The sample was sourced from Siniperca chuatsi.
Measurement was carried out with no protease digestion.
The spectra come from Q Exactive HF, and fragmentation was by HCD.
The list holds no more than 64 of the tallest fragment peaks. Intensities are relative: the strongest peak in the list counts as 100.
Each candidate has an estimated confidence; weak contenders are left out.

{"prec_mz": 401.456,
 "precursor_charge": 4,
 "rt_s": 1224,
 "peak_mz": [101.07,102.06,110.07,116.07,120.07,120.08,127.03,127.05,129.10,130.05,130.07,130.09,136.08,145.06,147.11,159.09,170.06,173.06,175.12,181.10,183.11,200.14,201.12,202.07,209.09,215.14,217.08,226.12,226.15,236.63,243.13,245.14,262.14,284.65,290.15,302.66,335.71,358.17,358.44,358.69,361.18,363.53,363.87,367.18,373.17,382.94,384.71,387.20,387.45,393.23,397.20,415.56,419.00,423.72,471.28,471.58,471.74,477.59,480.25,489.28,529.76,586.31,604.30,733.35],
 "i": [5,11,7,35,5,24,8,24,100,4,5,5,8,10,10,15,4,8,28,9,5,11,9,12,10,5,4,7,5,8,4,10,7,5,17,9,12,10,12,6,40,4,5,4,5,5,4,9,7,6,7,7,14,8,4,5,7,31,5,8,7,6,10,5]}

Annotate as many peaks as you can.
175.12 (y1), 290.15 (y2), 361.18 (y3), 181.10 (y3++), 489.28 (y4), 245.14 (y4++), 604.30 (y5), 302.66 (y5++), 733.35 (y6), 367.18 (y6++), 423.72 (y7++), 363.53 (y9+++), 415.56 (y10+++), 477.59 (y11+++), 358.44 (y11++++), 387.20 (y12++++), 173.06 (b2), 236.63 (y4-NH3++), 358.17 (y6-H2O++), 145.06 (a2), 397.20 (parent-NH3++++), 373.17 (int EDK), 471.28 (int WRK), 586.31 (int DWRK), 102.06 (imm E), 159.09 (imm W), 363.87 (y9+++ M+1), 387.45 (y12++++ M+1)

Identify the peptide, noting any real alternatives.
GDWRKNIEDKADR
Confidence in the match: high
Other candidates: none close